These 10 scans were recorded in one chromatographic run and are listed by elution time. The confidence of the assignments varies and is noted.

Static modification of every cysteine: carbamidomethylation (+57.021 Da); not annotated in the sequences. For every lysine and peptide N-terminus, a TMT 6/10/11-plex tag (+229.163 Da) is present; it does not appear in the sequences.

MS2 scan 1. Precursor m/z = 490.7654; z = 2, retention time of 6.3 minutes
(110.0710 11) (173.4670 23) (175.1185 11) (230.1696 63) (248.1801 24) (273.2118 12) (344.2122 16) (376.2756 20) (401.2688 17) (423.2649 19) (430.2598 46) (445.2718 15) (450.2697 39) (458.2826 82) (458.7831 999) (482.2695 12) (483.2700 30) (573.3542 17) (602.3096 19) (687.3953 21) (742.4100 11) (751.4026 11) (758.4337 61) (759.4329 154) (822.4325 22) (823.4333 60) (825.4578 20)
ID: SDTVSSR (very low, 25%)
Neutral mass: 979.516 Da
Fragment matches:
y1: 175.1185
intact tag: 230.1696

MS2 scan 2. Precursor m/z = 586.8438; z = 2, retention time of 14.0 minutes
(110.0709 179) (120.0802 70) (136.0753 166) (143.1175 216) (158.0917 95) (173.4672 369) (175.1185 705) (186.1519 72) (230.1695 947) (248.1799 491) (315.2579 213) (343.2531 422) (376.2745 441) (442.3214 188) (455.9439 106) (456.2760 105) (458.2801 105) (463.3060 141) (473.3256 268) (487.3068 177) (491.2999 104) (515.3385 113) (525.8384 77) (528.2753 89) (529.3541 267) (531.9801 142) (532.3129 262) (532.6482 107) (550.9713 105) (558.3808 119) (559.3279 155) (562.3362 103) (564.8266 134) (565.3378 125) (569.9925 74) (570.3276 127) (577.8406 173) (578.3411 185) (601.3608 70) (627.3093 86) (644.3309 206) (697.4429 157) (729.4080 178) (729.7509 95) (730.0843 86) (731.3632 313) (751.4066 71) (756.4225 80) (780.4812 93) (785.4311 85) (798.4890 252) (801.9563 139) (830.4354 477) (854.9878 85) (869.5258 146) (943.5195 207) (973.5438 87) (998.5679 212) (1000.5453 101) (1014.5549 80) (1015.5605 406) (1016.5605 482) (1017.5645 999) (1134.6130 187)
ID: LVSPATAER (fairly high, 95%)
Modified residues: only the fixed ones
Monoisotopic mass: 1171.6764 Da
Matched intensity: 39%
Bonds covered: 7 of 8
Protein's organism: Chaetomium thermophilum
Neutral mass: 1171.673 Da
Fragment matches:
y1: 175.1185
y6: 644.3309
y7: 731.3632
y8: 830.4354
b1: 343.2531
b2: 442.3214
b3: 529.3541
b5: 697.4429
b6: 798.4890
b7: 869.5258
b8: 998.5679
y1-NH3: 158.0917
y6-NH3: 627.3093
b6-H2O: 780.4812
a1: 315.2579
precursor-H2O^2: 577.8406
intact tag: 230.1695
precursor-H2O^2 iso1: 578.3411

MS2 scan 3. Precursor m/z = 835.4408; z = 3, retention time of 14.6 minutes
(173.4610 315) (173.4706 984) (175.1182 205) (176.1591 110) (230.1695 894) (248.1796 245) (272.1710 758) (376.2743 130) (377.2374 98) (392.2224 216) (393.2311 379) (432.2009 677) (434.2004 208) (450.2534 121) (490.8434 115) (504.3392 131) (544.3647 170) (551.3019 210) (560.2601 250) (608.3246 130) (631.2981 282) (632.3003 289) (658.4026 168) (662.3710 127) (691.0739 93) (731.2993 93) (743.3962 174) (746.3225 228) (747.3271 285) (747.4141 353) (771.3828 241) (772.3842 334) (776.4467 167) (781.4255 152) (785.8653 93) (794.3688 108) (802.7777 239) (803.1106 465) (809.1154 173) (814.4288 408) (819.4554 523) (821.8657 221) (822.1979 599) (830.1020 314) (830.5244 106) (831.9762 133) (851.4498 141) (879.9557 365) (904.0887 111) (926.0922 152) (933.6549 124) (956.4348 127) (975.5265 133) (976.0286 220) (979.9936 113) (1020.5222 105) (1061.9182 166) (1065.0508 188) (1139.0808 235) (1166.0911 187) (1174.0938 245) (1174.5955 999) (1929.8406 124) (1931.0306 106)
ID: no peptide assigned
Neutral mass: 2503.301 Da

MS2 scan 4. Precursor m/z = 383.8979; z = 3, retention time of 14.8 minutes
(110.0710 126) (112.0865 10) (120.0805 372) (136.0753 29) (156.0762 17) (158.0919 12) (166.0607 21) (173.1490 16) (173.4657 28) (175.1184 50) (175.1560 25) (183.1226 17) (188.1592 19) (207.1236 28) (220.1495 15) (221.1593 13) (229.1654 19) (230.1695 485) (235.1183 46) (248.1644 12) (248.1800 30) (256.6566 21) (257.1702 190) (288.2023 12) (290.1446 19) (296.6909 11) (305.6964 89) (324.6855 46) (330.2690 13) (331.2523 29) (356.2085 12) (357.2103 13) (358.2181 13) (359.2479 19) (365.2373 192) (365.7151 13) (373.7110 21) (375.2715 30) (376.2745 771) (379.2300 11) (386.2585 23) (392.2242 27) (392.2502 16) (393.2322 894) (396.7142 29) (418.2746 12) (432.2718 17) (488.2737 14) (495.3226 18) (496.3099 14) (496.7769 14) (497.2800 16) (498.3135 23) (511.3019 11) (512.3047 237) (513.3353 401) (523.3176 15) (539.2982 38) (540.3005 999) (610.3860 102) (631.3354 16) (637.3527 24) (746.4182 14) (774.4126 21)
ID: unknown
Neutral mass: 1148.672 Da

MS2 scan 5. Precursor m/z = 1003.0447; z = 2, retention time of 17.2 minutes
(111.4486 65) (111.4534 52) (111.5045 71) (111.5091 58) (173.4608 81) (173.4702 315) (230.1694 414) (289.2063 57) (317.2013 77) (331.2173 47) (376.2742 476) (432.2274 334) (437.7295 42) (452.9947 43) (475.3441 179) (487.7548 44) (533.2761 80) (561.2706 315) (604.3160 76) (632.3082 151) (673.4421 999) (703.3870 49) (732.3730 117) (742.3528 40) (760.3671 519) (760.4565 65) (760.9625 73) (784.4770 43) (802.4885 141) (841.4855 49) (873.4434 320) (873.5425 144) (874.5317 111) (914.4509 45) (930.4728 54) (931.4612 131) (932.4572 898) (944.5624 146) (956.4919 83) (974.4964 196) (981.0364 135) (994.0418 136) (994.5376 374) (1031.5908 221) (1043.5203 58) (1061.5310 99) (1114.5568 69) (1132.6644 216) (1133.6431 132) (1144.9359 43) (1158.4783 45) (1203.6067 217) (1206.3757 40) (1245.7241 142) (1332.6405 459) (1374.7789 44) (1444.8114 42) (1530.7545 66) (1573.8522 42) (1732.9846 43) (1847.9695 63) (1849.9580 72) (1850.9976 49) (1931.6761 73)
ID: unknown
Neutral mass: 2004.075 Da

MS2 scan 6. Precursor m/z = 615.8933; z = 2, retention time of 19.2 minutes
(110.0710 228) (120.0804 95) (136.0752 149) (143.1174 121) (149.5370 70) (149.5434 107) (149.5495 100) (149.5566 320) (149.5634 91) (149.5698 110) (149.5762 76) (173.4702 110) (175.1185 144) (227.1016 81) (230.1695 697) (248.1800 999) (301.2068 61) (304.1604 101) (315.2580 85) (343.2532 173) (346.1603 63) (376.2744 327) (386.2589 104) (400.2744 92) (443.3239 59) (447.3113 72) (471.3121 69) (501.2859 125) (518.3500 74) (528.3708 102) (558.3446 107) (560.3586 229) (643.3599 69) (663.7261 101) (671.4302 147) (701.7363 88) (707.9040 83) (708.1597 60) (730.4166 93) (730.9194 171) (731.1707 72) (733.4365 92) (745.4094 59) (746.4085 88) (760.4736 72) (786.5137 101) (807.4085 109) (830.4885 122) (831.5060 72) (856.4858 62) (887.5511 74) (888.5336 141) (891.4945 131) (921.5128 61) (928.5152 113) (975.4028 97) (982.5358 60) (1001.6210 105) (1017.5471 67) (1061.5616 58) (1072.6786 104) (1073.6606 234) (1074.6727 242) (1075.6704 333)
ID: LGASLPSK (medium, 80%)
Neutral mass: 1229.772 Da
Fragment matches:
y1: 376.2744
y3: 560.3586
y5: 760.4736
y6: 831.5060
y7: 888.5336
b1: 343.2532
b2: 400.2744
b3: 471.3121
b4: 558.3446
b5: 671.4302
a1: 315.2580
intact tag: 230.1695

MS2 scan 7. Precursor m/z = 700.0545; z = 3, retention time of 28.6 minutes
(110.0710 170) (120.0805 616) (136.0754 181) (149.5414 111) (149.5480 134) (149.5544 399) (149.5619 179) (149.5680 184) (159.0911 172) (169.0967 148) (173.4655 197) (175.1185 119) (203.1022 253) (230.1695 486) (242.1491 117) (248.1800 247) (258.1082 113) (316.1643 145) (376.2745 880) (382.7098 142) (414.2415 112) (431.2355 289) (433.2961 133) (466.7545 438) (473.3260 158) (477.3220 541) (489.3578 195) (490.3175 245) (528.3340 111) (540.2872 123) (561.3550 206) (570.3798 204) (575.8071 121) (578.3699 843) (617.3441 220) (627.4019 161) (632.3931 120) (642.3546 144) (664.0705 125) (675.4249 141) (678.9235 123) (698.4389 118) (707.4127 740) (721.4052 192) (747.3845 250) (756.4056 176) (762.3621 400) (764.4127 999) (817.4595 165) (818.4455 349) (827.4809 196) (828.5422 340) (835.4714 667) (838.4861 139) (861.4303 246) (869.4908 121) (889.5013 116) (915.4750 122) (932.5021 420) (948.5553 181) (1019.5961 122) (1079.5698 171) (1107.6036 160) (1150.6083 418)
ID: none found
Neutral mass: 2097.142 Da

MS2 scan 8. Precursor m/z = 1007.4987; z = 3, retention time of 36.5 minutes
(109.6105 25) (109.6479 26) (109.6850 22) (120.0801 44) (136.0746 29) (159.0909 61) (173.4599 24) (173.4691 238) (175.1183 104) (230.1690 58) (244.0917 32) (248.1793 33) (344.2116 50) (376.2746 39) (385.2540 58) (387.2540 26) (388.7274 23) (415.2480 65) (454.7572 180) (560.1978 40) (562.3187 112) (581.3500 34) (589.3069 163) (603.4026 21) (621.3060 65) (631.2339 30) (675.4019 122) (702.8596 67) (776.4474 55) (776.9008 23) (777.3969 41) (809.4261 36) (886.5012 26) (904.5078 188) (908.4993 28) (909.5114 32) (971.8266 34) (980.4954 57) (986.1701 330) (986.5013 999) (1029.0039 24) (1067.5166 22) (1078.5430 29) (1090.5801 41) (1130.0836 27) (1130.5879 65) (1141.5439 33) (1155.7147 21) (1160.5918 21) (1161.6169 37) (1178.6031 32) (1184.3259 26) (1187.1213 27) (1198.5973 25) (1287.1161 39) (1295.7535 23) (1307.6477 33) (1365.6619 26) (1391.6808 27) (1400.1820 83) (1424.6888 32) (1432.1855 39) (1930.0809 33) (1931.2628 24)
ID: NAFITQWANELFDAM(+15.99)DYFGRPLR (high, 99%)
Modified residues: oxidation on M15
Monoisotopic mass: 3019.4854 Da
Matched intensity: 65%
Bonds covered: 12 of 22
Protein's organism: Chaetomium thermophilum
Neutral mass: 3019.474 Da
Fragment matches:
y1: 175.1183
y3: 385.2540
y7: 908.4993
y7^2: 454.7572
y10^2: 621.3060
b1: 344.2116
b2: 415.2480
b3: 562.3187
b4: 675.4019
b5: 776.4474
b6: 904.5078
b7: 1090.5801
b8: 1161.6169
y5-NH3: 581.3500
y10-CH4SO^2: 589.3069
b6-H2O: 886.5012
a2: 387.2540
precursor-CH4SO^3: 986.1701
immonium F: 120.0801
immonium Y: 136.0746
immonium W: 159.0909
intact tag: 230.1690
precursor-CH4SO^3 iso1: 986.5013

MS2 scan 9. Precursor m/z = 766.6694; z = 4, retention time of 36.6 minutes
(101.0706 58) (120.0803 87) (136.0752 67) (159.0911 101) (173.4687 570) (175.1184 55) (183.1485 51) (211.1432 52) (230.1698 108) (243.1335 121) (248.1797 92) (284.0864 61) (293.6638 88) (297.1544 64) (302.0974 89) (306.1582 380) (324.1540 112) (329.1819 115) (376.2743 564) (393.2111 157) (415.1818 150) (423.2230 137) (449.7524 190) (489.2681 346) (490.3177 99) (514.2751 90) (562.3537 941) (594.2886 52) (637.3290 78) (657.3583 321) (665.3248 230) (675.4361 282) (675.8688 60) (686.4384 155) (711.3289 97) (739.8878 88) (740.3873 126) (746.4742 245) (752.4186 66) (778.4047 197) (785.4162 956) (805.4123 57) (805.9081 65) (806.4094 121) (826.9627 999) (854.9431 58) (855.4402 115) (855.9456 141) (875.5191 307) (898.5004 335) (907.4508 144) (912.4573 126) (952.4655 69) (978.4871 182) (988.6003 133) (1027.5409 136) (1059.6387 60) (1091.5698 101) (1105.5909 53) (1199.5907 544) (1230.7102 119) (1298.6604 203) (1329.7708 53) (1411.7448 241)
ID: none found
Neutral mass: 3062.648 Da

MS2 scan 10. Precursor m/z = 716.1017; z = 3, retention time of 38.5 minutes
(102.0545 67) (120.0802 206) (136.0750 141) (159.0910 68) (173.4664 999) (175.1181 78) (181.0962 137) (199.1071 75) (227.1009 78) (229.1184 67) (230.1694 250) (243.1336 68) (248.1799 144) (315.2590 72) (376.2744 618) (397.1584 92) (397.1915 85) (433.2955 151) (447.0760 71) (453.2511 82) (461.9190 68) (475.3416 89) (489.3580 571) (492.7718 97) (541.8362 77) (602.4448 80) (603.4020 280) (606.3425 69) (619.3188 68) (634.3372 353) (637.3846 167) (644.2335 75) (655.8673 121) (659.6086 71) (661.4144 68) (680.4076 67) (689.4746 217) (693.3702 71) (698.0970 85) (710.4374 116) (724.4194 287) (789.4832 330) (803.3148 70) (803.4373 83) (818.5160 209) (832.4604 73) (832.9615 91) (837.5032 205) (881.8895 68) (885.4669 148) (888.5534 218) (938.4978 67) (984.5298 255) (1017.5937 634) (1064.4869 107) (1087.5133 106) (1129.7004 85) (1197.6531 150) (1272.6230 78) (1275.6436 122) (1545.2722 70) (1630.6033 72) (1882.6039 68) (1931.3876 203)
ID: FLIWVEPTLESLLK (high, 99%)
Modified residues: only the fixed ones
Monoisotopic mass: 2145.2855 Da
Matched intensity: 38%
Bonds covered: 9 of 13
Protein's organism: Chaetomium thermophilum
Neutral mass: 2145.283 Da
Fragment matches:
y1: 376.2744
y2: 489.3580
y3: 602.4448
y4: 689.4746
y5: 818.5160
y8: 1129.7004
b3: 603.4020
b4: 789.4832
b5: 888.5534
b6: 1017.5937
immonium E: 102.0545
immonium F: 120.0802
immonium W: 159.0910
intact tag: 230.1694

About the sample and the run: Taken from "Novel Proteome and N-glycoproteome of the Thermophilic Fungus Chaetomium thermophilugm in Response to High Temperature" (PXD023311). Sample organism: Thermochaetoides thermophila. Digested with trypsin. Fragmentation was carried out by HCD, with Q Exactive Plus as the instrument.